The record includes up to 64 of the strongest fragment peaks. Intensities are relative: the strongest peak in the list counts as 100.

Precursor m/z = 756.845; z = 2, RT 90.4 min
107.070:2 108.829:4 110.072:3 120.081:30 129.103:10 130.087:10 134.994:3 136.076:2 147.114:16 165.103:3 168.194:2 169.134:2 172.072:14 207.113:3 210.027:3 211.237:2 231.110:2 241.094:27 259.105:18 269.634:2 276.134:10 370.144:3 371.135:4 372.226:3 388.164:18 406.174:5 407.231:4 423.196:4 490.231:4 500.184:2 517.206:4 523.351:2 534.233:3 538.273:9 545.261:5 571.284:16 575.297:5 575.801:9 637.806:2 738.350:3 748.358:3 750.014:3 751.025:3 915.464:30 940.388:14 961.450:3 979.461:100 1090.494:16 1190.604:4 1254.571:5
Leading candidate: NGSFQPTNEMM[+15.9949]LK
Posterior probability: 0.85
Runners-up: NGSFQPTNEM[+15.9949]MLK - 0.10
PTMs: oxidation on M11
Bond coverage: 7 of 12
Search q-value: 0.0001
Source protein: Acyl-CoA-binding domain-containing protein 5 (Acbd5, Q5XG73)
Location: 61-73
Species: Mus musculus
Measured neutral mass: 1511.675 Da
Annotated peaks (first sequence): imm(F) 120.081, y1-H2O 129.103, y1-NH3 130.087, y1 147.114, b2 172.072, a3 231.110, b3-H2O 241.094, b3 259.105, internal-FQ 276.134, b4-H2O 388.164, b4 406.174, y3 407.231, y8²⁺ 490.231, b5-NH3 517.206, b5 534.233, y4 538.273, y9-H2O²⁺ 545.261, y8-CH4SO 915.464, y8-H2O 961.450, y8 979.461, y9-NH3 1090.494, y10 1254.571

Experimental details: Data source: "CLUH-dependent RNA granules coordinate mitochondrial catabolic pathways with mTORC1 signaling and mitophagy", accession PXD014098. Sample organism: Mus musculus. Sample details: material: primary hepatocytes; genotype: liver-specific Cluh knockout. Protease: trypsin. MS2 spectra: HCD, acquired on Q Exactive.